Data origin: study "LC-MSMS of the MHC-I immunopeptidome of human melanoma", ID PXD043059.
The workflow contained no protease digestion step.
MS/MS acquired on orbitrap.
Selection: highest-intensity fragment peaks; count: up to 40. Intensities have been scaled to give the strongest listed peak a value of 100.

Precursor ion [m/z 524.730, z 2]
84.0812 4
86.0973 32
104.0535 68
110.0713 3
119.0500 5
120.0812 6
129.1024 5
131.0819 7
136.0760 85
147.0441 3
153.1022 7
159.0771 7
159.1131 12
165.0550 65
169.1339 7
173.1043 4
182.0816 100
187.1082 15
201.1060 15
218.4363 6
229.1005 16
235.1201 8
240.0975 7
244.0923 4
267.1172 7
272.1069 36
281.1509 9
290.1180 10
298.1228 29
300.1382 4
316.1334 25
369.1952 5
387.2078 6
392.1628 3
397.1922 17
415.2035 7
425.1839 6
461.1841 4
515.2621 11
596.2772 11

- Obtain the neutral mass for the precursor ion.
  M = (m/z − 1.00728) × 2 = 1047.445 Da.

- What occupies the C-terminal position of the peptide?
  Residue: tyrosine (Y).

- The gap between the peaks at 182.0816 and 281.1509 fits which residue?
  That is a gap of 99.0693, so it matches valine (V) (residue mass 99.0684).

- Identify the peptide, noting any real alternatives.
  1. GTMYPMSVY | 0.99

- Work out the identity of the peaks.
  {"104.0535": "Imm-M", "131.0819": "a2", "136.0760": "Imm-Y", "159.0771": "b2", "159.1131": "internal-SV-CO", "182.0816": "y1", "187.1082": "internal-SV", "201.1060": "internal-PM-CO", "229.1005": "internal-PM", "272.1069": "b3-H2O", "281.1509": "y2", "290.1180": "b3", "298.1228": "internal-PMS-H2O", "316.1334": "internal-PMS", "392.1628": "internal-MYP", "415.2035": "internal-PMSV", "596.2772": "y5"}

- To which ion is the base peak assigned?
  At m/z 182.0816 the ion is y1, which denotes the last residue (Y), charge 1+.

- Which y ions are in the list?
  y1, y2 and y5.